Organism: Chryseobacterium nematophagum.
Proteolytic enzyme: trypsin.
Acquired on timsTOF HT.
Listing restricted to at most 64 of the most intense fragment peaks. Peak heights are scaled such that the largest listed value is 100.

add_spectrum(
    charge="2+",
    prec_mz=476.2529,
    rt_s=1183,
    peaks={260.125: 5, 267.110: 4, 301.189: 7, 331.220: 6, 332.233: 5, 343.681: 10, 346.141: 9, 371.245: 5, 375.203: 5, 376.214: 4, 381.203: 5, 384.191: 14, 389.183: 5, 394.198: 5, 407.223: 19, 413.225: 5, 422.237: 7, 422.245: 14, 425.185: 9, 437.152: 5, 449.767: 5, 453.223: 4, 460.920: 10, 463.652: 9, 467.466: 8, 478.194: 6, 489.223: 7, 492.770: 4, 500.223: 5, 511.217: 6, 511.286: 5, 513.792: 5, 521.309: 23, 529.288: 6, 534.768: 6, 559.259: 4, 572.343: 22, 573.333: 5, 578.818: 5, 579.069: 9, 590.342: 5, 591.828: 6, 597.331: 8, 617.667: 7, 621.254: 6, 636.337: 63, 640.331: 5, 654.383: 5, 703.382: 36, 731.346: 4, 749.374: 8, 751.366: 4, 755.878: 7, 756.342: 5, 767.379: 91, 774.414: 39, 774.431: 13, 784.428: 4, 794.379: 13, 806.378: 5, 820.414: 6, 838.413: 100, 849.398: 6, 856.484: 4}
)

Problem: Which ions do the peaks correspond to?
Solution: 346.141 is int(MDV), 375.203 is int(VM(ox)K), 384.191 is y6++, 394.198 is b7-H2O++, 422.245 is y3, 521.309 is y4, 636.337 is y5, 703.382 is y6-CH4SO, 749.374 is y6-H2O, 767.379 is y6, 774.414 is y7-CH4SO, 820.414 is y7-H2O, 838.413 is y7

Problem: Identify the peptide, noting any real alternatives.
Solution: LAMDVM(ox)KK, 0.99